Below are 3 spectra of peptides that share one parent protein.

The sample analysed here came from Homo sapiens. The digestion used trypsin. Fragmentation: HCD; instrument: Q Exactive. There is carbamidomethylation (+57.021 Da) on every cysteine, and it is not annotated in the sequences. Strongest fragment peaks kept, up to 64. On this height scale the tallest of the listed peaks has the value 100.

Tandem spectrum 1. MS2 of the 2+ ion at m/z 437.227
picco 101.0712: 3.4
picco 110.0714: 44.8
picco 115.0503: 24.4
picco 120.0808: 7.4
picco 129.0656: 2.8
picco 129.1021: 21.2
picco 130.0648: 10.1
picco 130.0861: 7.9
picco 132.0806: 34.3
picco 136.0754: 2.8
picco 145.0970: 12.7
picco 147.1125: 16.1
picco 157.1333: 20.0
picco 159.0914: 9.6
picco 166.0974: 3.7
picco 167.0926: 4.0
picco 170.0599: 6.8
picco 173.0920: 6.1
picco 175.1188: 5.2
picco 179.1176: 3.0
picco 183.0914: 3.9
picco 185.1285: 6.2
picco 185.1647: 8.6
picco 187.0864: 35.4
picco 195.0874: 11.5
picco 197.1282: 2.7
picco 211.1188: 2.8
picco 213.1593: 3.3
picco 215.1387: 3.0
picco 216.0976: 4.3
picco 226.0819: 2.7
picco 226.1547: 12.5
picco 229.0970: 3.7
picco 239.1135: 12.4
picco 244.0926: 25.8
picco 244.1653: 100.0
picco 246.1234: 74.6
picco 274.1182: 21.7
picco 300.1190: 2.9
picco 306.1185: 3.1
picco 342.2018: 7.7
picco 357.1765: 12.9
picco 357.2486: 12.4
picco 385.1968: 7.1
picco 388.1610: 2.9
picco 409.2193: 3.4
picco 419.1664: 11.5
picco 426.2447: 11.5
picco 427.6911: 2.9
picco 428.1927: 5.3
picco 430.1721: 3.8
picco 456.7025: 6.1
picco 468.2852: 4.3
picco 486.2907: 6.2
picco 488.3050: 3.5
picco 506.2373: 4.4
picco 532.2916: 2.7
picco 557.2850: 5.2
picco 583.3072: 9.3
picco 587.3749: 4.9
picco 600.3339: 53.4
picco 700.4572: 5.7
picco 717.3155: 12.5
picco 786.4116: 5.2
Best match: SWNELPK
Estimated confidence: 99%
Assigned peaks: y2 (244.1653); a2 (246.1234); y5 (600.3339); int. NE (244.0926); b2 (274.1182); y1-H2O (129.1021); y1 (147.1125); int. NEL (357.1765); y2-H2O (226.1547); y3 (357.2486); imm W (159.0914); y5-NH3 (583.3072); y1-NH3 (130.0861); y6-NH3++ (385.1968); y4 (486.2907); y6 (786.4116); y4-H2O (468.2852); int. NE-CO (216.0976); int. WNE (430.1721); b3 (388.1610); int. NE-H2O (226.0819)

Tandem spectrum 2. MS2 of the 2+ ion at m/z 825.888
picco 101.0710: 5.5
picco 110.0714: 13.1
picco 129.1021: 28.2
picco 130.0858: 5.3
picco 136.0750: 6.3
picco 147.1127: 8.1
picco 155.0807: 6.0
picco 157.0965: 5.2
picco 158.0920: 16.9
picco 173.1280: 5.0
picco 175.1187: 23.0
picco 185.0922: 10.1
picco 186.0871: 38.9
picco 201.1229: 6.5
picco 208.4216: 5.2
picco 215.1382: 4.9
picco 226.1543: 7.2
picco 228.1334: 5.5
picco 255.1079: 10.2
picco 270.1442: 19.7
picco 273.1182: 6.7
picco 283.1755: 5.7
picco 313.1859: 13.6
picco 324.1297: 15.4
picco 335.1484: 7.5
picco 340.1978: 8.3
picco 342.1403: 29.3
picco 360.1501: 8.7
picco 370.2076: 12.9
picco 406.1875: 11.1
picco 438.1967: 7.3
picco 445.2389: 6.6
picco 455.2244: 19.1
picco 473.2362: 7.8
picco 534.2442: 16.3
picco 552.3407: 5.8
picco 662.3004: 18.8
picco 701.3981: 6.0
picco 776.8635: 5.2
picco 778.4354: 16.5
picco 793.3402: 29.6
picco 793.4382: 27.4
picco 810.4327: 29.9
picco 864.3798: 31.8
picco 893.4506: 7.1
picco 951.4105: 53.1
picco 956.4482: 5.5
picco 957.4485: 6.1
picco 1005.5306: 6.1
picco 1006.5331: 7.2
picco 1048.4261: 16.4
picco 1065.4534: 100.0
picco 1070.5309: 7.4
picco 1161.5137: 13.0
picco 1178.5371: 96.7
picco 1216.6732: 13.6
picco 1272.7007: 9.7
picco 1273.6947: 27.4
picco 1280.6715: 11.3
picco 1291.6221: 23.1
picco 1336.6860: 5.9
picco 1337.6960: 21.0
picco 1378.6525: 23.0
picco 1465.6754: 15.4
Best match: NASSILNSAMQQACR
Estimated confidence: 99%
Assigned peaks: y9 (1065.4534); y10 (1178.5371); y8 (951.4105); b2 (186.0871); y7 (864.3798); y6 (793.3402); b4-H2O (342.1403); y11 (1291.6221); y1 (175.1187); y12 (1378.6525); b5-H2O (455.2244); y5 (662.3004); a2 (158.0920); y9-NH3 (1048.4261); y4 (534.2442); y13 (1465.6754); y10-NH3 (1161.5137); y3 (406.1875); b3-H2O (255.1079); b4 (360.1501); b5 (473.2362); y2 (335.1484); b3 (273.1182); a5 (445.2389); int. SI (201.1229); imm Q (101.0710); int. LN (228.1334); int. SI-CO (173.1280)

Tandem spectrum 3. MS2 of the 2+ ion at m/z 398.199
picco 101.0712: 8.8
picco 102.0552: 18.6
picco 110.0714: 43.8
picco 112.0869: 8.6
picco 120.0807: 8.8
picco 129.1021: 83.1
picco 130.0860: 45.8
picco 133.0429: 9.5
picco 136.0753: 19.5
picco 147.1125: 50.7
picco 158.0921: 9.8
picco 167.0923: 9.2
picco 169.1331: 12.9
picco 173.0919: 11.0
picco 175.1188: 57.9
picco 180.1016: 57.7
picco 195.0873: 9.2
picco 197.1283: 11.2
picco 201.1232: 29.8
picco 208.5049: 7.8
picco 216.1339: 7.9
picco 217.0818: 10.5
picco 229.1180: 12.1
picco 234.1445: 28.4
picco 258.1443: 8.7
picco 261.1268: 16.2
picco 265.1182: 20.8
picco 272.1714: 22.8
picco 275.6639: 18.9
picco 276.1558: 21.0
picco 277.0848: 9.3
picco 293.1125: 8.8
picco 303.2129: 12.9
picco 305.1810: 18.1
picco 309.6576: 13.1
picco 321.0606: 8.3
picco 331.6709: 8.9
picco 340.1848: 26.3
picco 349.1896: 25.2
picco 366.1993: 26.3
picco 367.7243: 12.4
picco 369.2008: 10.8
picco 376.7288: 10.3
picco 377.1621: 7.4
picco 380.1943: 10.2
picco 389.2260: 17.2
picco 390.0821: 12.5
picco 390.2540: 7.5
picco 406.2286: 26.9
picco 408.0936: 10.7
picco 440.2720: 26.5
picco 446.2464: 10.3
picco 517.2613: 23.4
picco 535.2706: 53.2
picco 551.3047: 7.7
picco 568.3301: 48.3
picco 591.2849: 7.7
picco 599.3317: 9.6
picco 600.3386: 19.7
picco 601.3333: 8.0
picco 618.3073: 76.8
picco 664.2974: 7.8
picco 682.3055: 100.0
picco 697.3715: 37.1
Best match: IM(ox)ETASK
Estimated confidence: 99%
Assigned peaks: y6 (682.3055); y1-H2O (129.1021); y6-CH4SO (618.3073); y5 (535.2706); y1 (147.1125); y1-NH3 (130.0860); y2 (234.1445); y4 (406.2286); precursor-CH4SO++ (366.1993); y5-H2O (517.2613); imm E (102.0552); y3 (305.1810); b2 (261.1268); b2-CH4SO (197.1283); y2-H2O (216.1339); y6-H2O (664.2974)

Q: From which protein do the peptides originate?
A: A-kinase anchor protein SPHKAP (SPHKAP, Q2M3C7).